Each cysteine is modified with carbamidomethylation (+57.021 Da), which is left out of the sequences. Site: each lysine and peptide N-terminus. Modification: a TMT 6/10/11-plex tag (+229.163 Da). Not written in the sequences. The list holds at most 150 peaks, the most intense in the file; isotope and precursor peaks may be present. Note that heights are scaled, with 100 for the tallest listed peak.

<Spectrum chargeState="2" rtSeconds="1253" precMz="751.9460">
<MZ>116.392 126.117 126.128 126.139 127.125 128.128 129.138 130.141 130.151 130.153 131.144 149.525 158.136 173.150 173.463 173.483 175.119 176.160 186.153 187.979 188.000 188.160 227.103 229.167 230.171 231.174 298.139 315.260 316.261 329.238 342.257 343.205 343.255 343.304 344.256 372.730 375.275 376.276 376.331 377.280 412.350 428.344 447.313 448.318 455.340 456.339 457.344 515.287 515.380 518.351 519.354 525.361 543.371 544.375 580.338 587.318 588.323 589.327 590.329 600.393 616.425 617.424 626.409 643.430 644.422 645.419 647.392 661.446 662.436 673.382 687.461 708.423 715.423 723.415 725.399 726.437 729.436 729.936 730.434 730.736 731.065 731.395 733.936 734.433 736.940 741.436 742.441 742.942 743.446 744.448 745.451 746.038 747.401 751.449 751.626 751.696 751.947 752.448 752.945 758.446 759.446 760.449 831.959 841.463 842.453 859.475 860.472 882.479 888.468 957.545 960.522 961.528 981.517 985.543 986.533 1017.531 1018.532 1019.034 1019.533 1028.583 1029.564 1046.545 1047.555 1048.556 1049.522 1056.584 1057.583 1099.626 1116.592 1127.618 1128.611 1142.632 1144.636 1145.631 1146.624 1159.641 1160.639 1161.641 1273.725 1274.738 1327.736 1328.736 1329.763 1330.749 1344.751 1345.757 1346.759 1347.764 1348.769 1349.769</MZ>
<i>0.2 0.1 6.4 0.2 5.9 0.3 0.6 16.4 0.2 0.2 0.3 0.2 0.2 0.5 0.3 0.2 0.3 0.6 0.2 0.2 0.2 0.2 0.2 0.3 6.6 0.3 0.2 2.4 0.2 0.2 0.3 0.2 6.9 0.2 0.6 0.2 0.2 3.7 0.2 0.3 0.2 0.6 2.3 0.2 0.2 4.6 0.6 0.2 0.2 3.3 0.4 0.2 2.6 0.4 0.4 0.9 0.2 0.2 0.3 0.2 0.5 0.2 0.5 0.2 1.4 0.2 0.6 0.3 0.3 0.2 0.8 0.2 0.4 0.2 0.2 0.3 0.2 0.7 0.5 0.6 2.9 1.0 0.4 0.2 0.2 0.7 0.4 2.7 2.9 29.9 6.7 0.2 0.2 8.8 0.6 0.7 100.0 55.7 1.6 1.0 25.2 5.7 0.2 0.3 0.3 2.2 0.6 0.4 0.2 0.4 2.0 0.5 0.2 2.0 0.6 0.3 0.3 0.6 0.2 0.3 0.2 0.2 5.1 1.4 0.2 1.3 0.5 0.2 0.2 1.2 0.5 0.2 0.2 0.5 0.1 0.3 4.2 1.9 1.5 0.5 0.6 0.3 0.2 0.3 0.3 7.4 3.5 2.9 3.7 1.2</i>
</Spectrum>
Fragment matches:
mz,ion
376.28,y1 +K
447.31,y2 +A
518.35,y3 +A
647.39,y4 +E
744.45,y5 +P
372.73,y5++
859.48,y6 +D
960.52,y7 +T
1047.56,y8 +S
1160.64,y9 +L
343.26,b1 +L
456.34,b2 +L
543.37,b3 +S
644.42,b4 +T
759.45,b5 +D
985.54,b7 +PE
1056.58,b8 +A
1127.62,b9 +A
726.44,y5-H2O
841.46,y6-H2O
842.45,y6-NH3
1142.63,y9-H2O
525.36,b3-H2O
626.41,b4-H2O
741.44,b5-H2O
315.26,a1
428.34,a2
515.38,a3
616.43,a4
957.55,a7
1028.58,a8
1099.63,a9
742.94,p-H2O++
751.95,p++
227.10,int(PE)
298.14,int(PEA)
230.17,intact tag
126.12,reporter
126.13,reporter
127.13,reporter
128.13,reporter
129.14,reporter
130.14,reporter
131.14,reporter
231.17,intact tag isotope
316.26,a1 isotope
344.26,b1 isotope
377.28,y1 isotope
448.32,y2 isotope
457.34,b2 isotope
519.35,y3 isotope
544.38,b3 isotope
617.42,a4 isotope
742.44,b5-H2O isotope
743.45,p-H2O++ isotope
745.45,y5 isotope
752.45,p++ isotope
752.95,p++ 2nd isotope
760.45,b5 isotope
860.47,y6 isotope
961.53,y7 isotope
1048.56,y8 isotope
1057.58,b8 isotope
1161.64,y9 isotope
Assignment: LLSTDPEAAK, probability 0.99
Mods: only the fixed ones; Calculated mass: 1501.8758 Da; Share of listed intensity explained: 85%; Protein match: Beta-adaptin appendage C-terminal subdomain domain-containing protein (CHLRE_11g478156v5, A0A2K3D8H2); Residues: 428-437; Taxon: Chlamydomonas reinhardtii; Observed mass: 1501.877 Da

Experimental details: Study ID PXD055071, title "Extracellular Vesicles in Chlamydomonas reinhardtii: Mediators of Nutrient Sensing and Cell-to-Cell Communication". This sample is of Chlamydomonas reinhardtii origin. The sample: material: extracellular vesicles from culture medium. Protein digestion was performed with trypsin. Which instrument and fragmentation? Orbitrap Fusion and HCD.